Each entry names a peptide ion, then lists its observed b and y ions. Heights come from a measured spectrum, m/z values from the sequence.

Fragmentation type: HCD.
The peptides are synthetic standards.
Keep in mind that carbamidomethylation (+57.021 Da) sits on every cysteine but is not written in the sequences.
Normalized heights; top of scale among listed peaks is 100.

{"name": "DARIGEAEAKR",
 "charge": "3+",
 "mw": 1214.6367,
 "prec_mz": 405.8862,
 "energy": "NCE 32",
 "ions": {"172.09": [2, "b3^2"], "175.12": [46, "y1"], "187.07": [11, "b2"], "187.63": [32, "y3^2"], "252.15": [5, "y4^2"], "257.14": [4, "b5^2"], "287.67": [36, "y5^2"], "303.21": [29, "y2"], "321.66": [8, "b6^2"], "343.17": [27, "b3"], "352.19": [2, "y6^2"], "357.18": [2, "b7^2"], "374.25": [100, "y3"], "380.70": [6, "y7^2"], "437.24": [5, "y8^2"], "456.26": [15, "b4"], "503.29": [72, "y4"], "513.28": [49, "b5"], "515.29": [15, "y9^2"], "550.81": [11, "y10^2"], "574.33": [40, "y5"], "642.32": [93, "b6"], "703.37": [5, "y6"], "713.36": [35, "b7"], "760.39": [6, "y7"], "842.40": [12, "b8"]}}

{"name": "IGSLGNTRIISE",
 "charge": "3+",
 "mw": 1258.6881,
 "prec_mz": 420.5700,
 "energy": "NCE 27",
 "ions": {"148.06": [6, "y1"], "171.11": [6, "b2"], "235.09": [13, "y2"], "348.18": [3, "y3"], "400.22": [4, "b8^2"], "428.25": [3, "b5"], "456.77": [12, "b9^2"], "545.30": [26, "y10^2"], "573.81": [100, "y11^2"], "799.44": [8, "b8"], "912.53": [4, "b9"]}}

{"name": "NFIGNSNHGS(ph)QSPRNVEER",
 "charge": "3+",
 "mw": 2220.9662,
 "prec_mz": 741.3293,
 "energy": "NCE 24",
 "ions": {"175.12": [5, "y1"], "262.12": [44, "b2"], "304.16": [16, "y2"], "375.20": [26, "b3"], "432.22": [3, "b4"], "450.24": [8, "y7^2"], "493.75": [7, "y8^2"], "546.27": [4, "b5"], "557.78": [14, "y9^2"], "633.30": [3, "b6"], "669.79": [3, "y11^2"], "738.32": [11, "y12^2"], "747.34": [3, "b7"], "795.34": [6, "y13^2"], "838.86": [15, "y14^2"], "895.88": [14, "y15^2"], "924.39": [100, "y16^2"], "959.91": [23, "b17^2"], "980.93": [48, "y17^2"], "1024.43": [7, "b18^2"]}}

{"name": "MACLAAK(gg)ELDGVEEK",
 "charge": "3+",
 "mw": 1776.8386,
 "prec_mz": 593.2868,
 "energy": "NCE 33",
 "ions": {"147.11": [27, "y1"], "203.08": [42, "b2"], "276.16": [40, "y2"], "363.12": [71, "b3"], "405.20": [37, "y3"], "476.20": [11, "b4"], "504.27": [11, "y4"], "547.24": [15, "b5"], "561.29": [92, "y5"], "580.79": [29, "y9^2"], "616.31": [23, "y10^2"], "618.27": [11, "b6"], "651.83": [20, "y11^2"], "676.31": [100, "y6"], "708.37": [15, "y12^2"], "788.39": [14, "y13^2"], "789.40": [86, "y7"], "823.91": [8, "y14^2"], "860.41": [4, "b7"], "918.44": [89, "y8"], "989.45": [3, "b8"], "1160.58": [24, "y9"], "1231.62": [28, "y10"], "1302.65": [26, "y11"], "1415.74": [4, "y12"]}}

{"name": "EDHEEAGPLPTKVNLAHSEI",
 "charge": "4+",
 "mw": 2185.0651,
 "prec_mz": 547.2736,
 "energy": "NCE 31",
 "ions": {"132.10": [4, "y1"], "348.18": [2, "y3"], "382.14": [5, "b3"], "384.64": [2, "b7^2"], "403.56": [6, "y11^3"], "433.17": [12, "b8^2"], "473.60": [3, "y13^3"], "485.24": [10, "y4"], "505.79": [5, "y9^2"], "511.18": [7, "b4"], "556.31": [9, "y10^2"], "604.84": [100, "y11^2"], "640.22": [10, "b5"], "661.38": [9, "y12^2"], "669.36": [3, "y6"], "711.26": [8, "b6"], "768.28": [85, "b7"], "783.40": [9, "y7"], "851.43": [5, "b16^2"], "882.47": [12, "y8"], "978.42": [2, "b9"], "1010.56": [6, "y9"], "1111.61": [6, "y10"], "1208.66": [3, "y11"]}}

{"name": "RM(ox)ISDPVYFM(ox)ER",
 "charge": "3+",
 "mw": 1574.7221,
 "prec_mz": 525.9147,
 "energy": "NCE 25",
 "ions": {"175.12": [2, "y1"], "299.64": [4, "y4^2"], "304.16": [2, "y2"], "310.15": [3, "b5^2"], "358.67": [34, "b6^2"], "381.17": [23, "y5^2"], "408.21": [3, "b7^2"], "417.23": [2, "b3"], "451.20": [11, "y3"], "479.23": [10, "y7^2"], "489.74": [2, "b8^2"], "504.26": [2, "b4"], "598.27": [36, "y4"], "619.29": [65, "b5"], "716.34": [44, "b6"], "761.33": [100, "y5"], "815.41": [33, "b7"], "860.40": [4, "y6"], "957.45": [1, "y7"], "978.47": [3, "b8"]}}

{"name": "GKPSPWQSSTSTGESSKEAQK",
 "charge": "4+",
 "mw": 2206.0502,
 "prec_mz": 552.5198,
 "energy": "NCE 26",
 "ions": {"147.11": [7, "y1"], "186.12": [38, "b2"], "327.17": [8, "b6^2"], "346.21": [3, "y3"], "370.21": [6, "b4"], "389.21": [2, "y7^2"], "391.20": [12, "b7^2"], "434.72": [2, "b8^2"], "467.26": [6, "b5"], "475.25": [2, "y4"], "482.24": [3, "y9^2"], "518.91": [3, "y15^3"], "532.76": [13, "y10^2"], "576.28": [24, "y11^2"], "613.29": [12, "y17^3"], "626.80": [41, "y12^2"], "653.34": [12, "b6"], "670.32": [49, "y13^2"], "674.65": [24, "y19^3"], "713.84": [100, "y14^2"], "777.41": [3, "y7"], "777.87": [19, "y15^2"], "781.40": [4, "b7"], "868.43": [3, "b8"], "906.45": [3, "y8"], "919.43": [4, "y17^2"], "963.47": [3, "y9"], "1064.52": [2, "y10"]}}

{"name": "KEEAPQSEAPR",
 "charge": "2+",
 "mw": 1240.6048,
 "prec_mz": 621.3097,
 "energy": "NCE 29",
 "ions": {"175.12": [5, "y1"], "258.14": [9, "b2"], "272.17": [9, "y2"], "343.21": [14, "y3"], "387.19": [8, "b3"], "392.70": [8, "y7^2"], "428.22": [2, "y8^2"], "458.22": [23, "b4"], "472.25": [3, "y4"], "557.26": [1, "y10^2"], "559.28": [6, "y5"], "687.34": [5, "y6"], "784.39": [100, "y7"], "855.43": [31, "y8"], "899.41": [7, "b8"], "970.45": [5, "b9"], "984.47": [45, "y9"], "1113.52": [46, "y10"]}}

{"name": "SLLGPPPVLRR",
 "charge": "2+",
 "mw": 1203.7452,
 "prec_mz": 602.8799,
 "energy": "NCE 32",
 "ions": {"175.12": [44, "y1"], "201.12": [68, "b2"], "314.21": [11, "b3"], "320.72": [5, "y5^2"], "369.24": [15, "y6^2"], "371.23": [10, "b4"], "417.77": [89, "y7^2"], "446.28": [100, "y8^2"], "502.82": [92, "y9^2"], "559.36": [10, "y10^2"], "640.43": [15, "y5"], "737.48": [34, "y6"], "834.53": [35, "y7"], "874.54": [45, "b9"], "891.55": [52, "y8"], "1004.64": [15, "y9"], "1030.64": [19, "b10"]}}

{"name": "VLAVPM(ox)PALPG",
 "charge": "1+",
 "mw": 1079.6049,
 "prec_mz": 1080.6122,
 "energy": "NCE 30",
 "ions": {"173.09": [22, "y2"], "213.16": [21, "b2"], "284.20": [72, "b3"], "286.18": [14, "y3"], "383.27": [16, "b4"], "454.27": [100, "y5"], "480.32": [8, "b5"], "627.35": [15, "b6"], "698.35": [88, "y7"], "795.44": [7, "b8"], "908.53": [20, "b9"]}}

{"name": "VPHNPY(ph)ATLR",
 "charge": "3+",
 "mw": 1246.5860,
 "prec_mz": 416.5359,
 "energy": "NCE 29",
 "ions": {"175.12": [23, "y1"], "197.13": [4, "b2"], "288.20": [14, "y2"], "389.25": [15, "y3"], "400.69": [45, "y6^2"], "448.23": [8, "b4"], "457.71": [3, "y7^2"], "460.29": [36, "y4"], "526.24": [39, "y8^2"], "545.28": [9, "b5"], "574.77": [60, "y9^2"], "703.32": [12, "y5"], "800.37": [100, "y6"], "914.41": [67, "y7"]}}

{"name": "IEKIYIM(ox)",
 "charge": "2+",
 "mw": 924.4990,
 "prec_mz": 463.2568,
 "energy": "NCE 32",
 "ions": {"166.05": [100, "y1"], "243.13": [9, "b2"], "279.14": [23, "y2"], "371.23": [14, "b3"], "380.73": [2, "b6^2"], "442.20": [18, "y3"], "484.31": [13, "b4"], "555.28": [4, "y4"], "647.38": [18, "b5"], "683.38": [24, "y5"], "760.46": [4, "b6"], "812.42": [28, "y6"]}}